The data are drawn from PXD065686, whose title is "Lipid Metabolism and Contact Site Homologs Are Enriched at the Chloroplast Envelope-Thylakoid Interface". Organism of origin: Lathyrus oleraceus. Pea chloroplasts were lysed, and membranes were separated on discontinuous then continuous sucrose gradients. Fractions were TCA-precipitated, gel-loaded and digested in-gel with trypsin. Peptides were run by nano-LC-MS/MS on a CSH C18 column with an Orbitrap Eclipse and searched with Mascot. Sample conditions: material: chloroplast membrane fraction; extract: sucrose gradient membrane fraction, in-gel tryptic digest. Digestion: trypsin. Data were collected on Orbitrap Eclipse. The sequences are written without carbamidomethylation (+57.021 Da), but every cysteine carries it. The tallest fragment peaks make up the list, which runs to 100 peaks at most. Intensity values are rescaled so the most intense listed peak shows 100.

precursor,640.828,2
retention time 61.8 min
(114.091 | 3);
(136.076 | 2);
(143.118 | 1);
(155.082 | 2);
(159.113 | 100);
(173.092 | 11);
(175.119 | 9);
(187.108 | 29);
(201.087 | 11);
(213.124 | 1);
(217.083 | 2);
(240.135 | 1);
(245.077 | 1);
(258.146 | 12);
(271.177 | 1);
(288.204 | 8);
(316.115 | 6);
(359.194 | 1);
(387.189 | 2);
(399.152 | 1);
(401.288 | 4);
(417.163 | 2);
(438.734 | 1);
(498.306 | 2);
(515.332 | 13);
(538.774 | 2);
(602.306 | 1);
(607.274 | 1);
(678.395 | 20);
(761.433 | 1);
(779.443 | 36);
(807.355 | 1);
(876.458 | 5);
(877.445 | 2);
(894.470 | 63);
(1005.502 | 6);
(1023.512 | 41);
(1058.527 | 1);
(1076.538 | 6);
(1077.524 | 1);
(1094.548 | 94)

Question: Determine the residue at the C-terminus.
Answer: Arginine, symbol R.

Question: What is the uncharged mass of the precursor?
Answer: Neutral mass: 1279.641 Da; formula: (m/z − 1.00728) × 2.

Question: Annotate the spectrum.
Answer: {"imm. Y": 136.076, "a(2)": 159.113, "internal AE-CO": 173.092, "y(1)": 175.119, "b(2)": 187.108, "internal AE": 201.087, "internal DT": 217.083, "b(3)-H2O": 240.135, "internal ED": 245.077, "b(3)": 258.146, "y(2)-NH3": 271.177, "y(2)": 288.204, "internal AED": 316.115, "a(4)": 359.194, "b(4)": 387.189, "y(3)": 401.288, "internal AEDT": 417.163, "y(7)-H2O 2+": 438.734, "y(4)-NH3": 498.306, "y(4)": 515.332, "y(9)-H2O 2+": 538.774, "y(5)": 678.395, "y(6)-H2O": 761.433, "y(6)": 779.443, "y(7)-H2O": 876.458, "y(7)-NH3": 877.445, "y(7)": 894.470, "y(8)-H2O": 1005.502, "y(8)": 1023.512, "y(9)-H2O": 1076.538, "y(9)-NH3": 1077.524, "y(9)": 1094.548}

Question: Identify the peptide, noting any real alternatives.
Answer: SVAEDTYNILR
Est. probability: 0.99

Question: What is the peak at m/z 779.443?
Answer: The peak at m/z 779.443 is assigned to y(6), which represents the last 6 residues (TYNILR), charge 1+.

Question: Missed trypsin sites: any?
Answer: None were missed.

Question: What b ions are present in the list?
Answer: b2, b3 and b4.